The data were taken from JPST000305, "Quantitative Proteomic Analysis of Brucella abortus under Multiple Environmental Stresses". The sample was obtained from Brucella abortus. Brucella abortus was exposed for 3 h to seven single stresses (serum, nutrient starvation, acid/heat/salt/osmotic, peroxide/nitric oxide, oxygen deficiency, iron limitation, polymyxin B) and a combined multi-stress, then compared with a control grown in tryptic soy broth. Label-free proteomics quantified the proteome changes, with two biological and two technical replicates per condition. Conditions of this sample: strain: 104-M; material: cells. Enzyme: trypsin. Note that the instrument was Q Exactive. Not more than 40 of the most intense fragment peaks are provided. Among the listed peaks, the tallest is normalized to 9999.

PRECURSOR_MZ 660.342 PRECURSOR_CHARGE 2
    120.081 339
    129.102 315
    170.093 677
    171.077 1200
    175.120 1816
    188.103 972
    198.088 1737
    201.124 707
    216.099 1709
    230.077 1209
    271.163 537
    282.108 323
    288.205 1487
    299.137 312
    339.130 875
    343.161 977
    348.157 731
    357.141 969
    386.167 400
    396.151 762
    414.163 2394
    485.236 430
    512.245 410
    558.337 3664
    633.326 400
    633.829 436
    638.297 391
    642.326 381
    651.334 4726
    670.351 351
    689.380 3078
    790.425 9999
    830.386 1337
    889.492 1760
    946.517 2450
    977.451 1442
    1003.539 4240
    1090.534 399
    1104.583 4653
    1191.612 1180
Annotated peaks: y7 (790.425); precursor-H2O²⁺ (651.334); y11 (1104.583); y10 (1003.539); y5 (558.337); y6 (689.380); y9 (946.517); b5-NH3 (414.163); y1 (175.120); y8 (889.492); b2-H2O (198.088); b2 (216.099); y2 (288.205); y12 (1191.612); a2 (188.103); b4-NH3 (357.141); internal-VT (201.124); b6-H2O (512.245); b3-H2O (299.137)
Sequence: QSTGGVTMGNVIR, 0.99
Calculated monoisotopic mass: 1318.6663 Da
Cleavages seen: 10 of 12
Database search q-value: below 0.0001
Protein's organism: Brucella abortus
Precursor neutral mass: 1318.669 Da
Probable co-eluting peptide: NDLFC(cam)SGLEHK (2+), giving b2 (230.077); b3 (343.161); y6 (670.351); y7 (830.386); y8 (977.451); y9 (1090.534)